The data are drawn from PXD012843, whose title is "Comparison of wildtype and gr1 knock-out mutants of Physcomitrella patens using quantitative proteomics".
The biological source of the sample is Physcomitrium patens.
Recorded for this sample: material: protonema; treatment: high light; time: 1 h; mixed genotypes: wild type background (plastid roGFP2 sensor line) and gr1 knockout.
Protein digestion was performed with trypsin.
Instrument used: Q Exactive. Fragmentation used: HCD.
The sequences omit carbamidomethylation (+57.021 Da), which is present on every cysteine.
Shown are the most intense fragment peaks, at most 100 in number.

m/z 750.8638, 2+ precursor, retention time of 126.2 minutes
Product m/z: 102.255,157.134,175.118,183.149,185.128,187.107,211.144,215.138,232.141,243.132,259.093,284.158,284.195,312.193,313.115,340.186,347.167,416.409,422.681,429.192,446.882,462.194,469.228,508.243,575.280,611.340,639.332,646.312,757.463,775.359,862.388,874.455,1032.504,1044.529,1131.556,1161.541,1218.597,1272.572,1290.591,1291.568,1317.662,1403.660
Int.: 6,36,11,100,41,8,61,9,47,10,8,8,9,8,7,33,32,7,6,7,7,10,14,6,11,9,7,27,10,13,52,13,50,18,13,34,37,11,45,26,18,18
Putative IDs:
  PLEEGLSEAIDDGR [near certain]
Precursor mass error: +1.8 ppm; Share of listed intensity explained: 78%; Bond coverage: 12 of 13; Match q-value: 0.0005; Precursor neutral mass: 1499.713 Da; Order taken from the database: G5-L6
Annotation: y1 +R = 175.12, y2 +G = 232.14, y3 +D = 347.17, y4 +D = 462.19, y5 +I = 575.28, y6 +A = 646.31, y7 +E = 775.36, y8 +S = 862.39, y10 +GL = 1032.50, y11 +E = 1161.54, y12 +E = 1290.59, y13 +L = 1403.66, b2 +PL = 211.14, b3 +E = 340.19, b4 +E = 469.23, b6 +GL = 639.33, y12-H2O = 1272.57, b5-H2O = 508.24, a2 = 183.15, a3 = 312.19, a6 = 611.34, int AI-CO = 157.13, int AI = 185.13, int LE-CO = 215.14, int LE = 243.13, int EE = 259.09